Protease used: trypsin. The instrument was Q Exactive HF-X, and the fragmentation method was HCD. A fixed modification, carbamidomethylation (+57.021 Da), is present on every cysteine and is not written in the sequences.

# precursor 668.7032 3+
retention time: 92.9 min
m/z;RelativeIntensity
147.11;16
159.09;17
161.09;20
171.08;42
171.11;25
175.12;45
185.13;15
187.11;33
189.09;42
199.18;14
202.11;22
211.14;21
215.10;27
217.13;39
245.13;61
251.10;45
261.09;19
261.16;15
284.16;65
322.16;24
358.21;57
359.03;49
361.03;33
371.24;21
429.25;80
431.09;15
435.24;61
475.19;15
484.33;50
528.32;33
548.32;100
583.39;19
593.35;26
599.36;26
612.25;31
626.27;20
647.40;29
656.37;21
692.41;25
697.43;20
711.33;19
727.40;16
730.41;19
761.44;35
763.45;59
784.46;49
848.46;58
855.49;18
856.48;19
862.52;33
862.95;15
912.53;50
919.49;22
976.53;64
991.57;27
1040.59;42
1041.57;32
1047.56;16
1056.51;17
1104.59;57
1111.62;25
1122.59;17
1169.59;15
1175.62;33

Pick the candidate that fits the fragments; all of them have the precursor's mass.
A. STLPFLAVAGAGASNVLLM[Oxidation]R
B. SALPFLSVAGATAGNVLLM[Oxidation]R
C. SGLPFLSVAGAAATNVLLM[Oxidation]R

Answer: A

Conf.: almost certain, 99%
Peak annotations: a2 (161.09) | b2-H2O (171.08) | y1 (175.12) | b2 (189.09) | b3-H2O (284.16) | y2 (322.16) | internal LPF (358.21) | y3-CH4SO (371.24) | internal PFLA (429.25) | y3 (435.24) | y4-CH4SO (484.33) | internal PFLAV (528.32) | y4 (548.32) | y5-CH4SO (583.39) | internal PFLAVA (599.36) | y5 (647.40) | y6-CH4SO (697.43) | b7 (730.41) | y6 (761.44) | y7 (848.46) | y9-CH4SO (912.53) | y9 (976.53) | y11-CH4SO (1040.59) | y10 (1047.56) | y11 (1104.59) | y12-CH4SO (1111.62) | y12 (1175.62)